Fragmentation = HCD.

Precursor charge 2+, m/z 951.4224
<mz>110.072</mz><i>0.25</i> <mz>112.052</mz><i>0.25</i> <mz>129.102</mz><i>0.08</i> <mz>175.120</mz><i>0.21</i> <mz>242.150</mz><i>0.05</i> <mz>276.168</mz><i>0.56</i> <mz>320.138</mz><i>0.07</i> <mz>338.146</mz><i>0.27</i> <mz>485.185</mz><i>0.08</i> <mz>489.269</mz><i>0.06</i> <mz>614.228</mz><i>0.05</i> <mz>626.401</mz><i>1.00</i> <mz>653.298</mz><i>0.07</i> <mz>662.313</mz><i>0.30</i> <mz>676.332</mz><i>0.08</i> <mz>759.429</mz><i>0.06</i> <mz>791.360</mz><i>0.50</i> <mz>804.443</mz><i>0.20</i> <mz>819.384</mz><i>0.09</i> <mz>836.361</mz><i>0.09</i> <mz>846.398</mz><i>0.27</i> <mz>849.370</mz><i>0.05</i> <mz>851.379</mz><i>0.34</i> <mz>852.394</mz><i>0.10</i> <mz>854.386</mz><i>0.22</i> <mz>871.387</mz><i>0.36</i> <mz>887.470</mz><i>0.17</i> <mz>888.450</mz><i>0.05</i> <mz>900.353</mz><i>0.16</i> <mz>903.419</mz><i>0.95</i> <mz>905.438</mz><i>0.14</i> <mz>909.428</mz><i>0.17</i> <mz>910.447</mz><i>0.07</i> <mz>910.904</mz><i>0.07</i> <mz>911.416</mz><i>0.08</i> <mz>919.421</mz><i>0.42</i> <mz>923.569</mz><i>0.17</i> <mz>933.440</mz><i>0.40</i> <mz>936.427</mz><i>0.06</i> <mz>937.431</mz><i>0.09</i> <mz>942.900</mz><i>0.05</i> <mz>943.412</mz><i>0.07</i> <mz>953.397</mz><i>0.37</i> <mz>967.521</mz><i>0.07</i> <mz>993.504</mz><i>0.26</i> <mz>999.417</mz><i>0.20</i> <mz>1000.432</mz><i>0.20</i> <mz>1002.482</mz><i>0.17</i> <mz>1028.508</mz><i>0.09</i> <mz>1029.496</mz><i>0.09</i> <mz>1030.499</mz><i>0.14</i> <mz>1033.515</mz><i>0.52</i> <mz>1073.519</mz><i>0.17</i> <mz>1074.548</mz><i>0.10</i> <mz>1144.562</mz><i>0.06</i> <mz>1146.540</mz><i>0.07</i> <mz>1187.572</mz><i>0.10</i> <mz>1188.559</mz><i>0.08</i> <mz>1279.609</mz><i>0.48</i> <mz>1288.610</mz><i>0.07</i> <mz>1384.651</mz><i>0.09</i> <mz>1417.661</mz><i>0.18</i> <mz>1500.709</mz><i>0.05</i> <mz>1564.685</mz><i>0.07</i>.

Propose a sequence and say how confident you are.
AEHM(+15.99)ETNAVGPSPSSDTR (firm, 99%)

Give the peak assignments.
175.120,y1
276.168,y2
662.313,y6
846.398,y8
903.419,y9
1002.482,y10
1073.519,y11
1187.572,y12
1288.610,y13
1417.661,y14
1564.685,y15
851.379,y16(2+)
338.146,b3
485.185,b4
614.228,b5
900.353,b8
999.417,b9
819.384,y16-CH4SO(2+)
320.138,b3-H2O
836.361,b8-CH4SO
919.421,prec-CH4SO(2+)
942.900,prec-NH3(2+)
110.072,immonium H

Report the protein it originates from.
Myosin phosphatase Rho-interacting protein (MPRIP, Q6WCQ1), residues 315 to 332.

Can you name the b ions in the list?
b3, b4, b5, b8 and b9.

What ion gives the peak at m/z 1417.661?
The ion observed at m/z 1417.661 is y14. It represents the last 14 residues (ETNAVGPSPSSDTR), charge 1+.

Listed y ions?
y1, y2, y6, y8, y9, y10, y11, y12, y13, y14, y15 and y16.